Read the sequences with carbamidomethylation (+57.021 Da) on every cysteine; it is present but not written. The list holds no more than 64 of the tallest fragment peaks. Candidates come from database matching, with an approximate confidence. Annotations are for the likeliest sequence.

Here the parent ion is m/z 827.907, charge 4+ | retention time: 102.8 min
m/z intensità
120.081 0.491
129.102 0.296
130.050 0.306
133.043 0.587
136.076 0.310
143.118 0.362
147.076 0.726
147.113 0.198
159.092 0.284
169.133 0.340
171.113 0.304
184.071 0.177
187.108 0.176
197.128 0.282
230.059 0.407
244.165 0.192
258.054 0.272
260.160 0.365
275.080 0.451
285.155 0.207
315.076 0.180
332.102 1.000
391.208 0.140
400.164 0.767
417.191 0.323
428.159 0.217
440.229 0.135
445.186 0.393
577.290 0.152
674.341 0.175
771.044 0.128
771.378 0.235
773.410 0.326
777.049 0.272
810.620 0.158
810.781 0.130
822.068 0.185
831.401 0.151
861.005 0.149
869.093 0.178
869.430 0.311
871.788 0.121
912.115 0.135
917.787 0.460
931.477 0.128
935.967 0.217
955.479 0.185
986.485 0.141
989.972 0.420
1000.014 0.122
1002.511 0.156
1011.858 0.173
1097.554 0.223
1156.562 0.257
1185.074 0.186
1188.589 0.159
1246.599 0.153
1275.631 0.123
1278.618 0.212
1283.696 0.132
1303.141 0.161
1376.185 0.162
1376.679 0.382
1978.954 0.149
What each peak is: 147.08 y(1) +Q | 260.16 y(2) +L | 931.48 y(7) | 1002.51 y(8) +A | 1275.63 y(10) +CL | 1376.68 y(11) +T | 1978.95 y(17) | 989.97 y(17)++ | 1156.56 y(20)++ +PHV | 771.38 y(20)+++ | 1185.07 y(21)++ +G | 1376.19 y(24)++ +PVW | 917.79 y(24)+++ | 955.48 y(25)+++ +L | 275.08 b(2) +CN | 332.10 b(3) +G | 445.19 b(4) +L | 130.05 y(1)-NH3 | 258.05 b(2)-NH3 | 315.08 b(3)-NH3 | 428.16 b(4)-NH3 | 133.04 a(1) | 417.19 a(4) | 143.12 int(GL-CO) | 169.13 int(PV-CO) | 171.11 int(GL) | 197.13 int(PV) | 285.16 int(NGL) | 391.21 int(GPHV) | 440.23 int(PVWG) | 674.34 int(PVWGPH) | 120.08 F immonium | 136.08 Y immonium | 159.09 W immonium
Candidate: CNGLLPVWGPHVPESAFATCLARHNTYLQ [good, 90%]
Modifications: only the fixed ones
Elemental formula: C148H222N42O41S2
Calculated monoisotopic mass: 3307.6019 Da
Share of listed intensity explained: 63%
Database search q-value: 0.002
Neutral mass: 3307.599 Da
Specificity: one end was not made by the enzyme

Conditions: Peptides were produced with trypsin as the protease. For these measurements the instrument was Orbitrap Exploris 480 and fragmentation was done by HCD.